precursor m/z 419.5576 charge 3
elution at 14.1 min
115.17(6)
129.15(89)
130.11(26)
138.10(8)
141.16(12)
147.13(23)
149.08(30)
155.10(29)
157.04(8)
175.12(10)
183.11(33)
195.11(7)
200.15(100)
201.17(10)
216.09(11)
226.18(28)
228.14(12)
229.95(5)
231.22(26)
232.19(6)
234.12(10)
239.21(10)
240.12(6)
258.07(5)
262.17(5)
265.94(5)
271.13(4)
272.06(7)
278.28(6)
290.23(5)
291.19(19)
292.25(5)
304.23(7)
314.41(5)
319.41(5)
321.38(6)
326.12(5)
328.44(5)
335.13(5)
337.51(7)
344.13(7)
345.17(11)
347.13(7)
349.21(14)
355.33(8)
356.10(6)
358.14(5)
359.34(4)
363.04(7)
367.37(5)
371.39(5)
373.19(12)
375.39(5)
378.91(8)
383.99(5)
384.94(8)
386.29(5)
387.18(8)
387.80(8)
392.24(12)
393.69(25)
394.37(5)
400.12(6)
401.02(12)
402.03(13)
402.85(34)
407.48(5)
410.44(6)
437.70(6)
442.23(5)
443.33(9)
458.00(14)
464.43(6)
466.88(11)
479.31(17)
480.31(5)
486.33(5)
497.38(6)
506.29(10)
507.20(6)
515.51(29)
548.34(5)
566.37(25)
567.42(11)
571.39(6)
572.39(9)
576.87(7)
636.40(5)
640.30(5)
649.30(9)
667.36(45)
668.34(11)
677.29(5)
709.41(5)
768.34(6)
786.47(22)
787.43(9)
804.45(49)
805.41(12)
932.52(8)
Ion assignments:
m/z 147.13: y1 +K
m/z 234.12: y2 +S
m/z 291.19: y3 +G
m/z 392.24: y4 +T
m/z 479.31: y5 +S
m/z 566.37: y6 +S
m/z 667.36: y7 +T
m/z 804.45: y8 +H
m/z 402.85: y8 2+
m/z 932.52: y9 +K
m/z 466.88: y9 2+
m/z 515.51: y10 2+ +P
m/z 228.14: b2 +NL
m/z 129.15: y1-H2O
m/z 649.30: y7-H2O
m/z 200.15: a2
m/z 480.31: y5 M+1
m/z 567.42: y6 M+1
m/z 668.34: y7 M+1
m/z 805.41: y8 M+1
Assignment: NLPKHTSSTGSK
Assignment confidence: firm
Formula: C52H89N17O19; Monoisotopic mass: 1255.6521 Da; Mass error: -0.9 ppm; Matched intensity: 43%; Bond coverage: 10 of 11; Protein: Calpastatin (Cast, P51125); Location: 143-154; Residues the ladder does not order: N1-L2

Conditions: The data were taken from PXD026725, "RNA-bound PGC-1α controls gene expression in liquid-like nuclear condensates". Organism of origin: Mus musculus. The digesting enzyme was trypsin. The fragment scans are low resolution (about ±0.5 m/z).